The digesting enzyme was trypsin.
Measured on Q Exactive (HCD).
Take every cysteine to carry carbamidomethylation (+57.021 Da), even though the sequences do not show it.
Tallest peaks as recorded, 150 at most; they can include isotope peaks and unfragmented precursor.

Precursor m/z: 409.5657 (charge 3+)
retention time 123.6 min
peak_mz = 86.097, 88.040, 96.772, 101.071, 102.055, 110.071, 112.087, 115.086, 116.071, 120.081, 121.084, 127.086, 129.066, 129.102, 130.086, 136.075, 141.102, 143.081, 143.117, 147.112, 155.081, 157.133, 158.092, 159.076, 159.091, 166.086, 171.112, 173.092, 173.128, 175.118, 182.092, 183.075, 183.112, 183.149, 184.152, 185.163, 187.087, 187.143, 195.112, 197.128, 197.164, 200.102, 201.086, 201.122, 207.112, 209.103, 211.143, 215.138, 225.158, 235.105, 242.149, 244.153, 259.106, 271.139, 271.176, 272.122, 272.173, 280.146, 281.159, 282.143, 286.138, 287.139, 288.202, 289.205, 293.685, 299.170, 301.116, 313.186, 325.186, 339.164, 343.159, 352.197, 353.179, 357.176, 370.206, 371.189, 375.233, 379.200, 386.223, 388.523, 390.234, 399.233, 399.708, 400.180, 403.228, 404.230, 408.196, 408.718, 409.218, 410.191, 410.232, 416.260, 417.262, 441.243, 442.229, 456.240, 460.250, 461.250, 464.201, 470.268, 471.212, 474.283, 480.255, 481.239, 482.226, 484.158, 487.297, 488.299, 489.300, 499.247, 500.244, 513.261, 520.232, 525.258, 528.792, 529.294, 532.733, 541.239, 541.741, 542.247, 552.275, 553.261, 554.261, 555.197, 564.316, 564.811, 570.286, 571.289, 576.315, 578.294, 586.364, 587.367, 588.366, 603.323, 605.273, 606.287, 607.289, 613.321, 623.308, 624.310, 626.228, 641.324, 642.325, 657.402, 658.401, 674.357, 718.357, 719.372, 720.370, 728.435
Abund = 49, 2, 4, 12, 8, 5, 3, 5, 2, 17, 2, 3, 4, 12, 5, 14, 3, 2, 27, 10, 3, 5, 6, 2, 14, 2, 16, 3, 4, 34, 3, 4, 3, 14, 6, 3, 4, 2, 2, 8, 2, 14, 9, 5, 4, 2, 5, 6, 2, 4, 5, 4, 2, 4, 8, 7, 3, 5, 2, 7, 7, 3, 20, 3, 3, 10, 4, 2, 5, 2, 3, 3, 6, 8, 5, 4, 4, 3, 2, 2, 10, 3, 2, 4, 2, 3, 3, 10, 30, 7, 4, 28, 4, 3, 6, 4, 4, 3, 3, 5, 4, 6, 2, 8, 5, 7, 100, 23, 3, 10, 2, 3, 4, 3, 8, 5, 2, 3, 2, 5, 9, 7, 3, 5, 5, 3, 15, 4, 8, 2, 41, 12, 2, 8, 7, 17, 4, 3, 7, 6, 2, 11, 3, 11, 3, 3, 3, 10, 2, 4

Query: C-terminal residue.
Arginine, i.e. R.

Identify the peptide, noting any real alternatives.
QAVAEAAVAQIR - 99%

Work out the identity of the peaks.
86.097 [L/I immonium], 101.071 [a1], 102.055 [E immonium], 112.087 [R-17 immonium], 115.086 [internal AA-28], 143.081 [internal AA], 143.117 [internal AV-28], 158.092 [y1-17], 171.112 [internal AV], 173.092 [internal AE-28], 175.118 [y1], 182.092 [b2-18], 183.075 [b2-17], 200.102 [b2], 201.086 [internal AE], 242.149 [internal QI], 244.153 [y4(2+)], 271.176 [a3], 272.122 [internal AEA], 281.159 [b3-18], 282.143 [b3-17], 288.202 [y2], 289.205 [y2 iso1], 293.685 [y5(2+)], 299.170 [b3], 313.186 [internal AQI], 343.159 [internal AEAA], 352.197 [b4-18], 353.179 [b4-17], 370.206 [b4], 371.189 [internal AVAE], 399.233 [y3-17], 416.260 [y3], 417.262 [y3 iso1], 470.268 [y4-17], 481.239 [b5-18], 482.226 [b5-17], 487.297 [y4], 488.299 [y4 iso1], 489.300 [y4 iso2], 499.247 [b5], 552.275 [b6-18], 553.261 [b6-17], 554.261 [b6-17 iso1], 570.286 [b6], 571.289 [b6 iso1], 586.364 [y5], 587.367 [y5 iso1], 588.366 [y5 iso2], 623.308 [b7-18], 641.324 [b7], 642.325 [b7 iso1], 657.402 [y6], 658.401 [y6 iso1], 728.435 [y7]

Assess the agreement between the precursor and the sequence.
The calculated m/z is 409.5666, so the error is -2.1 ppm.

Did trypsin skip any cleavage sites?
Count: 0.

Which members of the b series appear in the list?
b2, b3, b4, b5, b6 and b7.

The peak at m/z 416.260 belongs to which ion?
m/z 416.260: y3, the last 3 residues (QIR), charge 1+.